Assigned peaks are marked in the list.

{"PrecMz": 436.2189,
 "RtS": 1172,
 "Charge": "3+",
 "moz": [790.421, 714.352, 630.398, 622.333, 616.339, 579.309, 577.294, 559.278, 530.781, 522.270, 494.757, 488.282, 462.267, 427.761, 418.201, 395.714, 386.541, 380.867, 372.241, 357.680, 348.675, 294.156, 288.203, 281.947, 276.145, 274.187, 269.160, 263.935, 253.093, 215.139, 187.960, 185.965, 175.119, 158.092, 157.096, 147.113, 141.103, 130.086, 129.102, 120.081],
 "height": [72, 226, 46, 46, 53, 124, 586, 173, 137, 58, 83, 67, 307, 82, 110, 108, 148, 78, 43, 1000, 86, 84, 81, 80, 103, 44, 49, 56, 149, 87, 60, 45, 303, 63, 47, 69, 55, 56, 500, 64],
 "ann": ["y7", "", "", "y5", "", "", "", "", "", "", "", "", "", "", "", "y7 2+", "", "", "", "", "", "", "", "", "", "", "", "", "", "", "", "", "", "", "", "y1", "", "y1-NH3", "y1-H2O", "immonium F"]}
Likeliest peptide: EAASSAPAFGDRK
How sure: 90%
Modified residues: none; Formula: C55H87N17O20; Calculated mass: 1305.6313 Da; Precursor error: +2.7 ppm; Backbone bonds with an ion: 3 of 12; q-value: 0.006; Measured neutral mass: 1305.635 Da; Order taken from the database: E1-A6, P7-A8, F9-R12

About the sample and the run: Experimental condition: organism: Metallosphaera javensis; material: whole cells; treatment: none (host monoculture). Enzyme used for proteolysis: trypsin. Acquired on Orbitrap Exploris 480 with HCD.